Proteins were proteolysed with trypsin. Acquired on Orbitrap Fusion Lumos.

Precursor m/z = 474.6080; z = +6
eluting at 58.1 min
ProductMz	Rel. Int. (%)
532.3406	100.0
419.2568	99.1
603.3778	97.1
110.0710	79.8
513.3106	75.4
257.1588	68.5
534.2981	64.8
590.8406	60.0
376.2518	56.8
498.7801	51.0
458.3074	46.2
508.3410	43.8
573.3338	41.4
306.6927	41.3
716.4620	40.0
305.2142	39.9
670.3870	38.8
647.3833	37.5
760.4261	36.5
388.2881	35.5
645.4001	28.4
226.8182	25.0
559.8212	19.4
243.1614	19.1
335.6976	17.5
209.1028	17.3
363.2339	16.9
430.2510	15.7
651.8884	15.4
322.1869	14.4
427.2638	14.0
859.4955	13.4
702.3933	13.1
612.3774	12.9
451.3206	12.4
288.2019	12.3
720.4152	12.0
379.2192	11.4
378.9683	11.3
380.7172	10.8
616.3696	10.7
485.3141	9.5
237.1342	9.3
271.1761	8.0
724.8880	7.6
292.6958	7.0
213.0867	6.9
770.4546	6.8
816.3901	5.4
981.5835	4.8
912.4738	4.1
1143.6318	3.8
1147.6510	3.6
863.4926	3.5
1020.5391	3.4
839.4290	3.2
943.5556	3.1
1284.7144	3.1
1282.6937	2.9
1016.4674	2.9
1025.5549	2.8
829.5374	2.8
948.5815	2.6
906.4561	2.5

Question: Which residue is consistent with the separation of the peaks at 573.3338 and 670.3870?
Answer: Subtraction gives 97.0532, which matches the residue mass of proline (P) (97.0528).

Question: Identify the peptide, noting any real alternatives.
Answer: [TMTpro]-AHVIAGAGHWVHAEK[TMTpro]PDAVLR
Conf.: almost certain, 99%

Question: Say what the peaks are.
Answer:
ion	m/z
Imm-H	110.0710
b2^2	257.1588
y2-NH3	271.1761
y2	288.2019
cleaved tag	305.2142
b3^2	306.6927
y6^2	335.6976
b4^2	363.2339
b1	376.2518
b6^2	427.2638
y4	458.3074
a2	485.3141
b2	513.3106
b9^2	559.8212
y5	573.3338
b3	612.3774
y8^2	616.3696
y9^2	651.8884
y6	670.3870
b11^2	702.3933
y10^2	720.4152
b8	981.5835
Apparently also in the isolation window: [TMTpro]-NIAIIAHVDHGK[TMTpro] (4+, m/z 474.79): y1 451.3206, y2 508.3410, b2 532.3406, b3 603.3778, y3 645.4001, b4 716.4620, y4 760.4261, y5 859.4955